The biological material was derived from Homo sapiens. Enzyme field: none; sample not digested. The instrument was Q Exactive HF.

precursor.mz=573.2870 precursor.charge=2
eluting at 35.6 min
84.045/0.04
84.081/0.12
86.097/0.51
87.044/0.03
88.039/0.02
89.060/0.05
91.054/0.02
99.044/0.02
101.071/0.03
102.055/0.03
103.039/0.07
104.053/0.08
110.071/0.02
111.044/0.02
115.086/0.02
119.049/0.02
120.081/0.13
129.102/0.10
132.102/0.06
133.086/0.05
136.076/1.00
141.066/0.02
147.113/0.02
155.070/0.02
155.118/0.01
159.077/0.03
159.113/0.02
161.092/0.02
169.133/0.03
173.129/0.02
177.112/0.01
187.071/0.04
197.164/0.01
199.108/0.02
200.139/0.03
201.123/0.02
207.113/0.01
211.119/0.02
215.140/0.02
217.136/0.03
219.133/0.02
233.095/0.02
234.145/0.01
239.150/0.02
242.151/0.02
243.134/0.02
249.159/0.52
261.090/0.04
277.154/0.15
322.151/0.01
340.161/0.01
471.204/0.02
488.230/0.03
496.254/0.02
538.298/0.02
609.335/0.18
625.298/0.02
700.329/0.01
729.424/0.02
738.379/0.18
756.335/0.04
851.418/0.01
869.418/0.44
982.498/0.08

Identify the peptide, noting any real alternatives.
YLMEARYSL [very strong]

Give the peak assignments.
{"132.102": "y1", "219.133": "y2", "538.298": "y4", "609.335": "y5", "738.379": "y6", "869.418": "y7", "982.498": "y8", "277.154": "b2", "201.123": "y2-18", "249.159": "a2", "233.095": "ME-28 internal", "261.090": "ME internal", "488.230": "MEAR internal", "84.045": "immonium E-18", "86.097": "immonium L/I", "102.055": "immonium E", "104.053": "immonium M", "136.076": "immonium Y"}

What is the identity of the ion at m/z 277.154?
The annotation at m/z 277.154 is b2, which stands for the first 2 residues (YL), charge 1+.